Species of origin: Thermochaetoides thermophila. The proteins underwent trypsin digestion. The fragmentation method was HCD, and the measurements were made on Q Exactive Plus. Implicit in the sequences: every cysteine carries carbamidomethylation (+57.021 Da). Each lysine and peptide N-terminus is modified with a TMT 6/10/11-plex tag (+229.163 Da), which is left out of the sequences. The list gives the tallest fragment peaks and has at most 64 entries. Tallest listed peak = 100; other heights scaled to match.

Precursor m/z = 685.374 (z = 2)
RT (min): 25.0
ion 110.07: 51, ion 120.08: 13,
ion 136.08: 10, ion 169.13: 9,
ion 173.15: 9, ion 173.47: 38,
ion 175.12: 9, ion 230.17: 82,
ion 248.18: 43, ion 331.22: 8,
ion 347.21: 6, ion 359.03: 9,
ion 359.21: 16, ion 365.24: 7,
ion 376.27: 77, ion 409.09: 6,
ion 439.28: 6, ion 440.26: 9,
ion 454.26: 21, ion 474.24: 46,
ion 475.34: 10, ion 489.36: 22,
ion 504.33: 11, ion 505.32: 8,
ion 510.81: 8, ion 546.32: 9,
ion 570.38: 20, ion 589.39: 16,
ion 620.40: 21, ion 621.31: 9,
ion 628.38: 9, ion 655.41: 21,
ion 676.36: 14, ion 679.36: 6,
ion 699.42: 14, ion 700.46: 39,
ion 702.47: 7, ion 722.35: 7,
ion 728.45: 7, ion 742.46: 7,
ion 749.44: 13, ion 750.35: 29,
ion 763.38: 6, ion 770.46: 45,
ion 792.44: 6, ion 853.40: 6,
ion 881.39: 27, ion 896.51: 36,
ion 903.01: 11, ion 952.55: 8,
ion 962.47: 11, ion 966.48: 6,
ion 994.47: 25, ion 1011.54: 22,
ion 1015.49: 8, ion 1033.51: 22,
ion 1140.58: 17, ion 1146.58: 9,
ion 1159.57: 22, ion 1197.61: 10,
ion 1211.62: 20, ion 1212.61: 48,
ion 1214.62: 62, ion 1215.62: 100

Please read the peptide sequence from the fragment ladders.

With m/z 685.374 and charge 2+, the precursor has a neutral mass of 1368.733 Da.

The y ladder begins at 19.018 (water plus a proton) and is read from the C-terminus:
y1 376.27: +357.25 = K(+229.16)
y2 489.36: +113.09 = L/I
y3 620.40: +131.04 = M
y4 749.44: +129.04 = E
y5 896.51: +147.07 = F
y6 1011.54: +115.03 = D
From the end of the y ladder to the whole peptide (MH+): 358.20 = E with the terminal +229.16

b series, read from the N-terminus, starting from a proton (1.007):
b1 359.21: +358.20 = E with the terminal +229.16
b2 474.24: +115.03 = D
b3 621.31: +147.07 = F
b4 750.35: +129.04 = E
b5 881.39: +131.04 = M
b6 994.47: +113.08 = L/I
Last b ion to whole peptide (MH+, less water): 357.26 = K(+229.16)

The assignment is EDFEMLK, and calculation gives its mass as 1368.736 Da. The ladders do not distinguish L from I.

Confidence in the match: high
Ion assignments:
y1 376.27
y2 489.36
y3 620.40
y4 749.44
y5 896.51
y6 1011.54
b1 359.21
b2 474.24
b3 621.31
b4 750.35
b5 881.39
b6 994.47
a1 331.22
a4 722.35
a5 853.40
a6 966.48
prec-18^2 676.36
imm. F 120.08
tag ion 230.17